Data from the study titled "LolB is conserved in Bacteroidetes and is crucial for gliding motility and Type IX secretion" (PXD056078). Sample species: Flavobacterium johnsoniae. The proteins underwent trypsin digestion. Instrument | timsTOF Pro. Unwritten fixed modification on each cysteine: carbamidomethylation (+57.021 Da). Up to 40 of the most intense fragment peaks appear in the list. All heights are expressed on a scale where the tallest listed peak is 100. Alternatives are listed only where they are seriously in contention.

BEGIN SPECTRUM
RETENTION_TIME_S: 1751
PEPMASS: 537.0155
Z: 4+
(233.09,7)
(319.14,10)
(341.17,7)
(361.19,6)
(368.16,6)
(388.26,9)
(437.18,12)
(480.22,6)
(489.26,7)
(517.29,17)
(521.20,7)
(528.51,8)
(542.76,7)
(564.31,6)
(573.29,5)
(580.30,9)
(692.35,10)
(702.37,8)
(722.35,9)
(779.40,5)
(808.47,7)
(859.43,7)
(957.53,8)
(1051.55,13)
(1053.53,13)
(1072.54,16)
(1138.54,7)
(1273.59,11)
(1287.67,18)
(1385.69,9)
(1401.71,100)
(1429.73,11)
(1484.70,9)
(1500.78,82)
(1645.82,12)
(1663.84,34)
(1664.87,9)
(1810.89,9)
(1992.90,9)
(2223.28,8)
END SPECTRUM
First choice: YNGFYVGGHVGADKYELQK (90%)
Modified residues: none | Chemical formula: C99H141N25O29 | Mass error: +0.1 ppm | Share of listed intensity explained: 56% | Backbone bonds with an ion: 8 of 18 | From protein: DUF3575 domain-containing protein (Fjoh_3440, A5FEB5) | Organism: Flavobacterium johnsoniae | Measured neutral mass: 2144.033 Da
Fragment annotation: 319.14: internal NGF, 388.26: y3, 489.26: y8-17(2+), 692.35: y13-18(2+), 808.47: y6, 1051.55: y9, 1287.67: y11, 1401.71: y13, 1500.78: y14, 1645.82: y15-18, 1663.84: y15, 1810.89: y16